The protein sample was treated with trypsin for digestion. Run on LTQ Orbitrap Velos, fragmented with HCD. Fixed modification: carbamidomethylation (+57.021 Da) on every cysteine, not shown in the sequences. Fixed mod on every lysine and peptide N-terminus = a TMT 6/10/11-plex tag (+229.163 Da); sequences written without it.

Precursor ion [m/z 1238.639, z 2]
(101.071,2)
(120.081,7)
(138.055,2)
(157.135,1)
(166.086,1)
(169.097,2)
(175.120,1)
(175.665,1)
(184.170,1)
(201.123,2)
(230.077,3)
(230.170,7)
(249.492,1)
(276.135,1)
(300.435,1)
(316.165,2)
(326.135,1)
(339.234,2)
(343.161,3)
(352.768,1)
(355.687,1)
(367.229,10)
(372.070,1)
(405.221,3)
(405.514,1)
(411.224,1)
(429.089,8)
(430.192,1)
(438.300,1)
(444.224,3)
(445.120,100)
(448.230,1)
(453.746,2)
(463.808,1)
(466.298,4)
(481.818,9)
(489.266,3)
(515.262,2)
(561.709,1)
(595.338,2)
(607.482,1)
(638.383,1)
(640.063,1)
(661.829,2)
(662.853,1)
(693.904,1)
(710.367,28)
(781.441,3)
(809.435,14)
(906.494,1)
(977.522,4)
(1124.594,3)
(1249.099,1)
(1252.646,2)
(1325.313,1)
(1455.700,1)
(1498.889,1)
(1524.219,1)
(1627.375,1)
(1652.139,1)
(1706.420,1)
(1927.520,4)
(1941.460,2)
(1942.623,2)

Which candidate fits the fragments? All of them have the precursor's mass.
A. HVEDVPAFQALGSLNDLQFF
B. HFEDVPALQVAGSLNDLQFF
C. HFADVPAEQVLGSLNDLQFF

A
Count the b and y ions that match: 10 for A, 2 for B and 3 for C.

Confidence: 0.99
Labelled peaks: [(101.071, "Q immonium"), (120.081, "F immonium"), (166.086, "y1"), (230.170, "whole tag"), (316.165, "internal-PAF"), (339.234, "a1"), (343.161, "internal-LND"), (367.229, "b1"), (430.192, "internal-SLND"), (438.300, "a2"), (444.224, "internal-PAFQ"), (466.298, "b2"), (515.262, "internal-PAFQA"), (595.338, "b3"), (710.367, "b4"), (781.441, "a5"), (809.435, "b5"), (906.494, "b6"), (977.522, "b7"), (1124.594, "b8"), (1252.646, "b9")]